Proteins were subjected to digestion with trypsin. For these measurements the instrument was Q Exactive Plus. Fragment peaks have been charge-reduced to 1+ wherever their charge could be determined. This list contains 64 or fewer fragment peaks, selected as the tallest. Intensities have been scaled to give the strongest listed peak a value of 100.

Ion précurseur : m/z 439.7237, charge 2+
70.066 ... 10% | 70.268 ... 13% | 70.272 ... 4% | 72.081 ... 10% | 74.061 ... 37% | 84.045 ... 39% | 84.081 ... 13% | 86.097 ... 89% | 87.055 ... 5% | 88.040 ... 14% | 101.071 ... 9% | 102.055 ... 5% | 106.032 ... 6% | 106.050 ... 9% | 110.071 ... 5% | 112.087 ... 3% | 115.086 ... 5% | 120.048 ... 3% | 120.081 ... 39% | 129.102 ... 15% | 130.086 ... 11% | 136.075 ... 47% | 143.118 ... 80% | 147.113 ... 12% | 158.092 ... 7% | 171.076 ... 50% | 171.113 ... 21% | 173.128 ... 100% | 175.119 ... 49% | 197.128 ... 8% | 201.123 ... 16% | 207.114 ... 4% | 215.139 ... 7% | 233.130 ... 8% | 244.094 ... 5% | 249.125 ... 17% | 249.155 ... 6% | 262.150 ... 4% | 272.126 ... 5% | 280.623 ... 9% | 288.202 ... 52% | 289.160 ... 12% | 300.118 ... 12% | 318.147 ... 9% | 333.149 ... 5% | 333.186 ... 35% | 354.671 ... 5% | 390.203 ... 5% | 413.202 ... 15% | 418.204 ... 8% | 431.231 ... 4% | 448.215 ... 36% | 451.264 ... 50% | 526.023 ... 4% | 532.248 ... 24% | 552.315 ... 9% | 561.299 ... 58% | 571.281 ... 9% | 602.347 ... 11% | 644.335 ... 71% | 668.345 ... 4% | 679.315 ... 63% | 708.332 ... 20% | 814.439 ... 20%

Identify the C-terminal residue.
Arginine (R)

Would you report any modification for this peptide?
Yes. Reportable: oxidation on M3.

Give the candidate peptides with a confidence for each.
GLM[Oxidation]LDASR
Probability: 99%

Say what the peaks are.
86.097: imm(L/I)
88.040: imm(D)
112.087: imm(R-NH3)
143.118: a2
158.092: y1-NH3
171.113: b2
175.119: y1
262.150: y2
318.147: b3
333.186: y3
354.671: y6++
431.231: b4
448.215: y4
561.299: y5
644.335: y6-CH4SO
708.332: y6